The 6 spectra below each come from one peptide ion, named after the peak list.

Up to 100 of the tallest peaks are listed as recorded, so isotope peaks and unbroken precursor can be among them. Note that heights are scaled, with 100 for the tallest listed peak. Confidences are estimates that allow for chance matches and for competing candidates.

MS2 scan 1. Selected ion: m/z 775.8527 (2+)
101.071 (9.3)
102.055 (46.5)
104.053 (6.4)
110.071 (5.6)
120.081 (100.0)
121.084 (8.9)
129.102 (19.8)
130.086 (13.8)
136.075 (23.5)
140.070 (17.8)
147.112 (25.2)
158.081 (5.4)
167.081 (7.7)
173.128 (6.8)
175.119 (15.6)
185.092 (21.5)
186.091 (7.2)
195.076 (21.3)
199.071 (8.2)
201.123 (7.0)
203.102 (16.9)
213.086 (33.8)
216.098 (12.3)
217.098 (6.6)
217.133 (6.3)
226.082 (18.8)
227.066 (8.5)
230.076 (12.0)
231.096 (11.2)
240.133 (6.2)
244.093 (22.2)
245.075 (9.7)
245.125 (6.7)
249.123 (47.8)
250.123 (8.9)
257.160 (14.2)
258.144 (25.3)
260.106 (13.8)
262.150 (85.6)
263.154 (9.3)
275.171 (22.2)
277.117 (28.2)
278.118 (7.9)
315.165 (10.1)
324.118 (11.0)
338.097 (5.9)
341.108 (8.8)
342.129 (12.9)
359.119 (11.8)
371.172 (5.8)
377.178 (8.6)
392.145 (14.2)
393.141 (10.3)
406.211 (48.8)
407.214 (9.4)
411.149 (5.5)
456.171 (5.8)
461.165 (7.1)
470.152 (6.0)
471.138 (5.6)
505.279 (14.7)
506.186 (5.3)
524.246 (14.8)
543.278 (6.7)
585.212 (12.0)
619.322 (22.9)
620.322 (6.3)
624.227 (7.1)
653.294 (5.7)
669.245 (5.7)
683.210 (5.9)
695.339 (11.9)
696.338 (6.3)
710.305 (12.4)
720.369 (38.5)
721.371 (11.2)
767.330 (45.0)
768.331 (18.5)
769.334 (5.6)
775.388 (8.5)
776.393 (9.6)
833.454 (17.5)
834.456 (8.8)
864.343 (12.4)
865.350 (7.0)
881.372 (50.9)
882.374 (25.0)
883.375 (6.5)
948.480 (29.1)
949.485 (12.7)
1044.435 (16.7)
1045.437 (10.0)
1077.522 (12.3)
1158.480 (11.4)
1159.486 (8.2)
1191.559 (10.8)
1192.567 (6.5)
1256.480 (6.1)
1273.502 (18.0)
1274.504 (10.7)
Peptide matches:
1. ETENEDLTNVMQK	99%
Modifications: none | Precursor error: -1.4 ppm | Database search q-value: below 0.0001
Fragment assignments:
| m/z | ion |
|---|---|
| 101.07 | imm Q |
| 102.06 | a1 |
| 104.05 | imm M |
| 129.10 | y1-H2O |
| 130.09 | y1-NH3 |
| 147.11 | y1 |
| 203.10 | a2 |
| 213.09 | b2-H2O |
| 231.10 | b2 |
| 257.16 | y2-H2O |
| 258.14 | y2-NH3 |
| 275.17 | y2 |
| 315.17 | internal-TNV |
| 341.11 | internal-NED-H2O |
| 342.13 | b3-H2O |
| 359.12 | internal-NED |
| 406.21 | y3 |
| 407.21 | y3 isotope |
| 456.17 | b4-H2O |
| 505.28 | y4 |
| 585.21 | b5-H2O |
| 619.32 | y5 |
| 620.32 | y5 isotope |
| 720.37 | y6 |
| 721.37 | y6 isotope |
| 833.45 | y7 |
| 834.46 | y7 isotope |
| 948.48 | y8 |
| 949.49 | y8 isotope |
| 1077.52 | y9 |
| 1191.56 | y10 |
| 1192.57 | y10 isotope |

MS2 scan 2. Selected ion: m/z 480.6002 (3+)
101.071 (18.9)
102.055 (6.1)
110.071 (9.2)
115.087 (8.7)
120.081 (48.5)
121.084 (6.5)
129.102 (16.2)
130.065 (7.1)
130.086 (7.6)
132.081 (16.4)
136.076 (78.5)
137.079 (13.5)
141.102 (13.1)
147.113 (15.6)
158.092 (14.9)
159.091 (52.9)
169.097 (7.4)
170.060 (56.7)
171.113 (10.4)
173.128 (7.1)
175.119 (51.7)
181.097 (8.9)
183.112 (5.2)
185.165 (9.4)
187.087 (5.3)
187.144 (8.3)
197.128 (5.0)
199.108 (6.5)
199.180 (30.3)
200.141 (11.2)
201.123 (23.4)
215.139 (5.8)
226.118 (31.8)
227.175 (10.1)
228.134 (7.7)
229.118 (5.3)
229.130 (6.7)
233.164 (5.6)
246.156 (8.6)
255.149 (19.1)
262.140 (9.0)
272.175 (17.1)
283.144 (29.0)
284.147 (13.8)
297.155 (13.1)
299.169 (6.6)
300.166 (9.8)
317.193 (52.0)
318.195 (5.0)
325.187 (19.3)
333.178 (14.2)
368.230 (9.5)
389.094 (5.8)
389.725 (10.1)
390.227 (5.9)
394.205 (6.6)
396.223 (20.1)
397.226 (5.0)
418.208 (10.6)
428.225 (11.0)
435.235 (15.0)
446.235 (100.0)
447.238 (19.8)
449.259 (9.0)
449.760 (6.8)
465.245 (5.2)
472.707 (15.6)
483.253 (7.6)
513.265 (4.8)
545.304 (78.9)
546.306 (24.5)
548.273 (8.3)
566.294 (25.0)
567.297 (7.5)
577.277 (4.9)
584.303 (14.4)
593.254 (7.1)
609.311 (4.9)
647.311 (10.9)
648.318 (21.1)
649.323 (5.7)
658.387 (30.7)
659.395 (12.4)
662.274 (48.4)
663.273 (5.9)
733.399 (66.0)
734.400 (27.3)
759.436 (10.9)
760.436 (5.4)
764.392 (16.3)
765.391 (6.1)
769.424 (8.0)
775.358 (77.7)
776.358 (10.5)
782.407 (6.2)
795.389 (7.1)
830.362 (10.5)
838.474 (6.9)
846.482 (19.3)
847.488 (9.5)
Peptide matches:
1. (pyro)-QLADATAKLVEAAR	90%
Modifications: cyclisation to pyroglutamate on the N-terminus | Precursor error: +0.5 ppm | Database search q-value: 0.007
Fragment assignments:
| m/z | ion |
|---|---|
| 101.07 | imm Q |
| 102.06 | imm E |
| 158.09 | y1-NH3 |
| 175.12 | y1 |
| 197.13 | a2 |
| 229.13 | y2-NH3 |
| 246.16 | y2 |
| 300.17 | y3-NH3 |
| 317.19 | y3 |
| 318.20 | y3 isotope |
| 428.23 | y4-H2O |
| 446.24 | y4 |
| 447.24 | y4 isotope |
| 545.30 | y5 |
| 546.31 | y5 isotope |
| 658.39 | y6 |
| 659.40 | y6 isotope |
| 764.39 | b8-H2O |
| 765.39 | b8-H2O isotope |
| 782.41 | b8 |

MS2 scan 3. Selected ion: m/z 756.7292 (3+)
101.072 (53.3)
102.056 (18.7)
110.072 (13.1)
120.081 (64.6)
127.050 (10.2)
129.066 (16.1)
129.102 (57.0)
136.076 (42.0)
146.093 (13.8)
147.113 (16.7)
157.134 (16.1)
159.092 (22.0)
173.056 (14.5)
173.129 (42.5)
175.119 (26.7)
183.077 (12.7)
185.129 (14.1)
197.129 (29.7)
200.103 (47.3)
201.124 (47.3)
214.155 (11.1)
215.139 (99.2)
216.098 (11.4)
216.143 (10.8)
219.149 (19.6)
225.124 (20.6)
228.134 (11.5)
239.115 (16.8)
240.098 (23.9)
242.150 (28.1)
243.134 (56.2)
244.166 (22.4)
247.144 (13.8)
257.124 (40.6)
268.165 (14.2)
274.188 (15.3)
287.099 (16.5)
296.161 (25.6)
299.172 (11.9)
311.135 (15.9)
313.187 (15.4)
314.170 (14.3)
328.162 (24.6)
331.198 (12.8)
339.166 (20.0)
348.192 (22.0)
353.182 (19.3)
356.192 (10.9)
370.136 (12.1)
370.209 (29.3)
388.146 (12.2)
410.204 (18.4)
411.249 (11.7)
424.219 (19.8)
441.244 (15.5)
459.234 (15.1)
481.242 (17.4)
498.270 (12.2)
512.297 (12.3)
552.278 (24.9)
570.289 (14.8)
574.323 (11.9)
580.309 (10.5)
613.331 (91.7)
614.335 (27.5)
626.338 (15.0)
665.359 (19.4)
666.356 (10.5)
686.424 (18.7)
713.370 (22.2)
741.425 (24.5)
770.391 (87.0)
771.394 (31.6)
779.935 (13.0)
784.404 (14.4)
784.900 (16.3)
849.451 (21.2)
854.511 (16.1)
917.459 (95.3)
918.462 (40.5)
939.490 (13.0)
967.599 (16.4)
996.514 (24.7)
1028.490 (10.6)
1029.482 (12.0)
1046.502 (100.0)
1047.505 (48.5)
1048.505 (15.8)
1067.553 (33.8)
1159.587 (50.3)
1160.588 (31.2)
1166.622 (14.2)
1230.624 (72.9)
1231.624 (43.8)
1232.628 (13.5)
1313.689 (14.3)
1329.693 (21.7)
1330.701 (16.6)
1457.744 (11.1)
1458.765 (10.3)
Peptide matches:
1. ELAQQIQQVAIEFGSNTHVR	99%
Modifications: none | Precursor error: -0.0 ppm | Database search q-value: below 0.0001
Fragment assignments:
| m/z | ion |
|---|---|
| 101.07 | imm Q |
| 102.06 | a1 |
| 110.07 | imm H |
| 120.08 | imm F |
| 157.13 | internal-LA-CO |
| 175.12 | y1 |
| 185.13 | internal-LA |
| 200.10 | internal-AQ |
| 214.16 | internal-QI-CO |
| 215.14 | a2 |
| 216.10 | internal-NT |
| 216.14 | a2 isotope |
| 225.12 | b2-H2O |
| 228.13 | internal-QV |
| 239.12 | internal-TH |
| 242.15 | internal-QI |
| 243.13 | b2 |
| 257.12 | internal-QQ |
| 274.19 | y2 |
| 296.16 | b3-H2O |
| 299.17 | internal-QVA |
| 313.19 | internal-LAQ |
| 314.17 | b3 |
| 328.16 | internal-AQQ |
| 356.19 | internal-QQV |
| 370.21 | internal-QQI |
| 411.25 | y3 |
| 424.22 | b4-H2O |
| 441.24 | internal-LAQQ |
| 459.23 | y8(2+) |
| 498.27 | internal-QQIQ |
| 512.30 | y4 |
| 552.28 | b5-H2O |
| 570.29 | b5 |
| 626.34 | y5 |
| 713.37 | y6 |
| 770.39 | y7 |
| 771.39 | y7 isotope |
| 784.40 | y14-H2O(2+) |
| 784.90 | y14-NH3(2+) |
| 917.46 | y8 |
| 918.46 | y8 isotope |
| 939.49 | b8 |
| 1028.49 | y9-H2O |
| 1029.48 | y9-NH3 |
| 1046.50 | y9 |
| 1047.51 | y9 isotope |
| 1048.51 | y9 2nd isotope |
| 1159.59 | y10 |
| 1160.59 | y10 isotope |
| 1230.62 | y11 |
| 1231.62 | y11 isotope |
| 1232.63 | y11 2nd isotope |
| 1329.69 | y12 |
| 1330.70 | y12 isotope |
| 1457.74 | y13 |

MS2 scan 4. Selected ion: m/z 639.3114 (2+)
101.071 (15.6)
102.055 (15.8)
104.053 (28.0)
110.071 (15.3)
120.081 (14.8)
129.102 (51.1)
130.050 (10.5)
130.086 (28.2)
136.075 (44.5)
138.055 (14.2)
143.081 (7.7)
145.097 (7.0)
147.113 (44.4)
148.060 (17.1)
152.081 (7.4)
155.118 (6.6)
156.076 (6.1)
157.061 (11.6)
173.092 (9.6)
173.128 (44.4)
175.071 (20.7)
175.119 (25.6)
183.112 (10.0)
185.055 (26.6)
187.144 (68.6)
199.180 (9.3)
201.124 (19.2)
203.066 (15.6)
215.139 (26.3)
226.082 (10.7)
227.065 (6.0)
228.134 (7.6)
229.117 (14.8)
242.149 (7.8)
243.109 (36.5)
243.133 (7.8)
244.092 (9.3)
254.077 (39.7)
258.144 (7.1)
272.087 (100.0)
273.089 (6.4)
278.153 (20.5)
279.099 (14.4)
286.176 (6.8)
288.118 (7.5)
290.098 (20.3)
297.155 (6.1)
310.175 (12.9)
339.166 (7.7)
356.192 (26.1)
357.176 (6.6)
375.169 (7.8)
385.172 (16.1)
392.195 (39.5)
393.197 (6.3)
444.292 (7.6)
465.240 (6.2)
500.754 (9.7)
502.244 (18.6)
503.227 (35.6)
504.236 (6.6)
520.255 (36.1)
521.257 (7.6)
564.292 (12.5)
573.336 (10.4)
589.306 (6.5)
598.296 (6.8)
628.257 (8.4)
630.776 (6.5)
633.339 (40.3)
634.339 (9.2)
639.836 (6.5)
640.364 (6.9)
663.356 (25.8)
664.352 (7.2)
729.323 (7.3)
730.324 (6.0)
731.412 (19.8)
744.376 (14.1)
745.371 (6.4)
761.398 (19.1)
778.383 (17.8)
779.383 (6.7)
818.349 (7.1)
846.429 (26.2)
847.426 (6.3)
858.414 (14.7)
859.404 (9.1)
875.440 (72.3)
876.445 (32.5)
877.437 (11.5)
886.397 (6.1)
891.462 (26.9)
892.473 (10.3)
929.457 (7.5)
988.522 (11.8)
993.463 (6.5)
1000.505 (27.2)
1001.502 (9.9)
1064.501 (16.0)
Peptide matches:
1. DSSINQIQNMK	99%
Modifications: none | Precursor error: +0.1 ppm | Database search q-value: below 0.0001
Fragment assignments:
| m/z | ion |
|---|---|
| 101.07 | imm Q |
| 104.05 | imm M |
| 129.10 | y1-H2O |
| 130.09 | y1-NH3 |
| 147.11 | y1 |
| 175.07 | a2 |
| 185.06 | b2-H2O |
| 203.07 | b2 |
| 272.09 | b3-H2O |
| 273.09 | b3-H2O isotope |
| 278.15 | y2 |
| 290.10 | b3 |
| 356.19 | internal-INQ |
| 375.17 | y3-NH3 |
| 385.17 | b4-H2O |
| 392.20 | y3 |
| 393.20 | y3 isotope |
| 502.24 | y4-H2O |
| 503.23 | y4-NH3 |
| 520.26 | y4 |
| 521.26 | y4 isotope |
| 628.26 | b6-NH3 |
| 633.34 | y5 |
| 634.34 | y5 isotope |
| 744.38 | y6-NH3 |
| 761.40 | y6 |
| 858.41 | y7-NH3 |
| 875.44 | y7 |
| 876.45 | y7 isotope |
| 988.52 | y8 |

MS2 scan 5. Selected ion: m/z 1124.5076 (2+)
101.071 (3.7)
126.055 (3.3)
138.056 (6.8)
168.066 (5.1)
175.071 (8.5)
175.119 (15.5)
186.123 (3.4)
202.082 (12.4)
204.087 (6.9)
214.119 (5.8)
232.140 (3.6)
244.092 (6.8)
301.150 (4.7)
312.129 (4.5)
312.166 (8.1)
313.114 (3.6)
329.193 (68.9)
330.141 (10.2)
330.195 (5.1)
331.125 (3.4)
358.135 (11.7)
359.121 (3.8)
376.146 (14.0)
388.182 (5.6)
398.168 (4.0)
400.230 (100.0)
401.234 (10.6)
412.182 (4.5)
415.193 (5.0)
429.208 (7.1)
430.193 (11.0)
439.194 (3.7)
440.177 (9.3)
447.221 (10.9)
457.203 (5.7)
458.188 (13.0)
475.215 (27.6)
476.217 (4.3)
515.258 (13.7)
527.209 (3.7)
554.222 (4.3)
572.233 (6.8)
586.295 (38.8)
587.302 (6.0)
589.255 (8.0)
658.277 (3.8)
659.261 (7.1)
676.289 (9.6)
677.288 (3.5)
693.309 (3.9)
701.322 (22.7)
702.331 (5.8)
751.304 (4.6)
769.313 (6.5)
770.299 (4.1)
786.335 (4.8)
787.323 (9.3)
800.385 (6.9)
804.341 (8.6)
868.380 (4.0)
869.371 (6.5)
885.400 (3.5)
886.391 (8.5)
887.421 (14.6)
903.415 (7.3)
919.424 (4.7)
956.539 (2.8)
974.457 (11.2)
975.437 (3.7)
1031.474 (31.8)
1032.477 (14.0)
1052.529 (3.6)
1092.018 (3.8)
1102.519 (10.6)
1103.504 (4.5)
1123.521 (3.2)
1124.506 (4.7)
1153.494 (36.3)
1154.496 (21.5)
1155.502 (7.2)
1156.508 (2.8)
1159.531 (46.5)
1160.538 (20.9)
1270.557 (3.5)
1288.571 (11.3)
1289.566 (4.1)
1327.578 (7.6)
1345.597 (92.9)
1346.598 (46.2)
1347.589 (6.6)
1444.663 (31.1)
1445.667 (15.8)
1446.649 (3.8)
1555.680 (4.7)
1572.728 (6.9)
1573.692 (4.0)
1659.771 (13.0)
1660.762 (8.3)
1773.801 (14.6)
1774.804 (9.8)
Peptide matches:
1. SSSNVNSQVGEGAGSSVDADAPGR	99%
Modifications: none | Precursor error: +0.3 ppm | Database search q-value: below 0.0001
Fragment assignments:
| m/z | ion |
|---|---|
| 101.07 | imm Q |
| 175.07 | b2 |
| 175.12 | y1 |
| 186.12 | internal-NV-CO |
| 202.08 | internal-SN |
| 214.12 | internal-NV |
| 232.14 | y2 |
| 244.09 | b3-H2O |
| 301.15 | internal-SNV |
| 312.13 | internal-NSQ-H2O |
| 312.17 | y3-NH3 |
| 329.19 | y3 |
| 330.14 | internal-NSQ |
| 330.20 | y3 isotope |
| 358.14 | b4-H2O |
| 359.12 | b4-NH3 |
| 376.15 | b4 |
| 388.18 | internal-SSNV |
| 400.23 | y4 |
| 401.23 | y4 isotope |
| 415.19 | internal-SNVN |
| 429.21 | internal-VNSQ |
| 447.22 | a5 |
| 457.20 | b5-H2O |
| 458.19 | b5-NH3 |
| 475.22 | b5 |
| 476.22 | b5 isotope |
| 515.26 | y5 |
| 572.23 | b6-NH3 |
| 586.30 | y6 |
| 587.30 | y6 isotope |
| 589.26 | b6 |
| 658.28 | b7-H2O |
| 659.26 | b7-NH3 |
| 676.29 | b7 |
| 677.29 | b7 isotope |
| 701.32 | y7 |
| 702.33 | y7 isotope |
| 786.34 | b8-H2O |
| 787.32 | b8-NH3 |
| 800.39 | y8 |
| 804.34 | b8 |
| 885.40 | b9-H2O |
| 886.39 | b9-NH3 |
| 887.42 | y9 |
| 903.42 | b9 |
| 974.46 | y10 |
| 1031.47 | y11 |
| 1032.48 | y11 isotope |
| 1102.52 | y12 |
| 1124.51 | p(2+) |
| 1159.53 | y13 |
| 1160.54 | y13 isotope |
| 1270.56 | y14-H2O |
| 1288.57 | y14 |
| 1289.57 | y14 isotope |
| 1327.58 | y15-H2O |
| 1345.60 | y15 |
| 1346.60 | y15 isotope |
| 1444.66 | y16 |
| 1445.67 | y16 isotope |
| 1572.73 | y17 |
| 1773.80 | y19 |
| 1774.80 | y19 isotope |

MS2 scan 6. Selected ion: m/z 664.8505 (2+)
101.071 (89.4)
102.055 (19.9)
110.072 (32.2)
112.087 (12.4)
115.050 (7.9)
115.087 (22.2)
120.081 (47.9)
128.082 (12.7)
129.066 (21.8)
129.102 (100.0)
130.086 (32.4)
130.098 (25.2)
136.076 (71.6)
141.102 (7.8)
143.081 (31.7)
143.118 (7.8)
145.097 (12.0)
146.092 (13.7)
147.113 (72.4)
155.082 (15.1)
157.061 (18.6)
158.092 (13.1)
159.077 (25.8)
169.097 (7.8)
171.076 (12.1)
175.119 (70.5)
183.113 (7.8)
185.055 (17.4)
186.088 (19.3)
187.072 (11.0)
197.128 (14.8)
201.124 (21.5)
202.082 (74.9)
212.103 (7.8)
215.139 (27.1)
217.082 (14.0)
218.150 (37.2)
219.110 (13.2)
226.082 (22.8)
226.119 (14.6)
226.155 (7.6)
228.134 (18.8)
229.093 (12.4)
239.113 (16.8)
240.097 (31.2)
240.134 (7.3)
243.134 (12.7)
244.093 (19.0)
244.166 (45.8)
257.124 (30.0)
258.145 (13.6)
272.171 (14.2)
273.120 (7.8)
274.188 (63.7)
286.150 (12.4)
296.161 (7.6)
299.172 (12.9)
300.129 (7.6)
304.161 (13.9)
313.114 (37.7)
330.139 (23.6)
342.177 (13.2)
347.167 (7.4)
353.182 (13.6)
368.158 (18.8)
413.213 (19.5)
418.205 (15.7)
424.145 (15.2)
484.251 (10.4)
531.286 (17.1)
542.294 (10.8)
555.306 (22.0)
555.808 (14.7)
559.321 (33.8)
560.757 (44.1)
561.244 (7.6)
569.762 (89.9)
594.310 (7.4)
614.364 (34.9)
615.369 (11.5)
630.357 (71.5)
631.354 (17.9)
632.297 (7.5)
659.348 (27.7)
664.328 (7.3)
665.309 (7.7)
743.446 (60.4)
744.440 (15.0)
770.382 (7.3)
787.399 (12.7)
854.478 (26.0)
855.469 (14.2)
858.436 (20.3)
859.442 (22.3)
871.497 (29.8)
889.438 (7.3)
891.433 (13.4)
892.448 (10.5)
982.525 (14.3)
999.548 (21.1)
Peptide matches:
1. SNQQQLANNLAK	99%
Modifications: none | Precursor error: +1.5 ppm | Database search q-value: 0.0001
Fragment assignments:
| m/z | ion |
|---|---|
| 101.07 | imm Q |
| 129.10 | y1-H2O |
| 130.09 | y1-NH3 |
| 147.11 | y1 |
| 185.06 | b2-NH3 |
| 201.12 | y2-NH3 |
| 202.08 | b2 |
| 218.15 | y2 |
| 299.17 | internal-LAN |
| 300.13 | internal-ANN |
| 313.11 | b3-NH3 |
| 330.14 | b3 |
| 342.18 | internal-NNL |
| 413.21 | internal-LANN |
| 542.29 | y5-NH3 |
| 559.32 | y5 |
| 630.36 | y6 |
| 631.35 | y6 isotope |
| 743.45 | y7 |
| 770.38 | b7 |
| 854.48 | y8-NH3 |
| 871.50 | y8 |
| 982.53 | y9-NH3 |
| 999.55 | y9 |

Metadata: Sampled organism(s): Drosophila melanogaster. The protein sample was treated with trypsin for digestion. Tandem mass spectra were obtained on Q Exactive by means of HCD fragmentation.